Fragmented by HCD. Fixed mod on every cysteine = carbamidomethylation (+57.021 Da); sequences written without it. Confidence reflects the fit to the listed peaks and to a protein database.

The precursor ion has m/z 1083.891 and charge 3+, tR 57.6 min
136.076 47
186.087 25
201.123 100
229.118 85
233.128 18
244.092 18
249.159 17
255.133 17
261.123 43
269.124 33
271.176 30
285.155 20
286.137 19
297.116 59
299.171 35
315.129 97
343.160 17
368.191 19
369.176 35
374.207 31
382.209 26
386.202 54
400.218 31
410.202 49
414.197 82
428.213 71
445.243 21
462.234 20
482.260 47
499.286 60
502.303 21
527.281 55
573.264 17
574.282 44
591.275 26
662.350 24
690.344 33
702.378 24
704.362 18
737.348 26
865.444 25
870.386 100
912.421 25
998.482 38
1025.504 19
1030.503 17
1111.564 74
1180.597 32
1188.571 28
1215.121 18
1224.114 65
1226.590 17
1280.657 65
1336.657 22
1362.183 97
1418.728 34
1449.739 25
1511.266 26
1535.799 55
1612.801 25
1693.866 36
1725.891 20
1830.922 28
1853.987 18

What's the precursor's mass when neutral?
Mass (neutral) 3248.651 Da, computed as (m/z − 1.00728) × 3.

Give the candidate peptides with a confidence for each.
VEGGAIYLSGIDMIHGTPVLDIKPYIAEYD [0.90]

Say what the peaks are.
136.076 [imm Y] | 186.087 [int(GGA)] | 201.123 [a2] | 229.118 [b2] | 233.128 [int(PY-CO)] | 244.092 [int(EGG)] | 261.123 [int(PY)] | 286.137 [b3] | 299.171 [int(GGAI)] | 315.129 [int(EGGA)] | 343.160 [b4] | 374.207 [int(PYI)] | 386.202 [a5] | 414.197 [b5] | 445.243 [int(PYIA)] | 499.286 [a6] | 502.303 [int(IKPY)] | 527.281 [b6] | 574.282 [int(PYIAE)] | 662.350 [a7] | 690.344 [b7] | 737.348 [int(PYIAEY)] | 870.386 [y7] | 998.482 [y8] | 1111.564 [y9] | 1180.597 [y21++] | 1224.114 [y22++] | 1226.590 [y10] | 1280.657 [y23++] | 1362.183 [y24++] | 1418.728 [y25++] | 1511.266 [y28++] | 1535.799 [y13] | 1693.866 [y15] | 1830.922 [y16]

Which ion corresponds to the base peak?
Identity of m/z 201.123: a2 - the first 2 residues (VE), charge 1+, minus CO.

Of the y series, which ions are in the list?
y7, y8, y9, y10, y13, y15, y16, y21, y22, y23, y24, y25 and y28.

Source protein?
tRNA (adenine(37)-N6)-methyltransferase (TRMO, Q9BU70), residues 135 to 164.

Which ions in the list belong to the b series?
b2, b3, b4, b5, b6 and b7.